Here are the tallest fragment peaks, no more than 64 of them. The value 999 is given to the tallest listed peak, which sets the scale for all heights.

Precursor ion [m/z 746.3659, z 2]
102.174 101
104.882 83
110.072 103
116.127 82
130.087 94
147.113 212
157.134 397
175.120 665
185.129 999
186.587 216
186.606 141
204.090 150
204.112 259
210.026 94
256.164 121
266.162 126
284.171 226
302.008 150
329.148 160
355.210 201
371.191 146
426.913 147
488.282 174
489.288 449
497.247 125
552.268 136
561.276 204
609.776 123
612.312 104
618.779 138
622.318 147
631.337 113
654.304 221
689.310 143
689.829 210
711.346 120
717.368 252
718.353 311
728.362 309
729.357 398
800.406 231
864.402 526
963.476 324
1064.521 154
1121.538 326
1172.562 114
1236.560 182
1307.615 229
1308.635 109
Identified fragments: 147.11 -> y1, 284.17 -> y2, 355.21 -> y3, 717.37 -> y6, 864.40 -> y7, 963.48 -> y8, 1064.52 -> y9, 1121.54 -> y10, 561.28 -> y10^2+, 1236.56 -> y11, 618.78 -> y11^2+, 1307.62 -> y12, 654.30 -> y12^2+, 689.83 -> y13^2+, 185.13 -> b2, 256.16 -> b3, 371.19 -> b4, 130.09 -> y1-NH3, 266.16 -> y2-H2O, 800.41 -> y7-CH4SO, 552.27 -> y10-H2O^2+, 1172.56 -> y11-CH4SO, 609.78 -> y11-H2O^2+, 157.13 -> a2, 110.07 -> immonium H
Plausible peptides: {"LAADGTVM[+15.9949]NTFAHK": 0.99}
Modified residues: oxidation on M8 | Share of listed intensity explained: 56% | Cleavages seen: 11 of 13 | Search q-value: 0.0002 | Species: Homo sapiens | Neutral mass: 1490.717 Da

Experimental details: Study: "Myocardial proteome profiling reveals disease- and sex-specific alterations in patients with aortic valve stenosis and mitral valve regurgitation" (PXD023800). The sample was taken from Homo sapiens. Recorded for this sample: run type: pooled QC; method: Q Exactive HF-X, label-free data-dependent acquisition, unfractionated. Peptides were produced with trypsin as the protease. Fragmentation was done with HCD.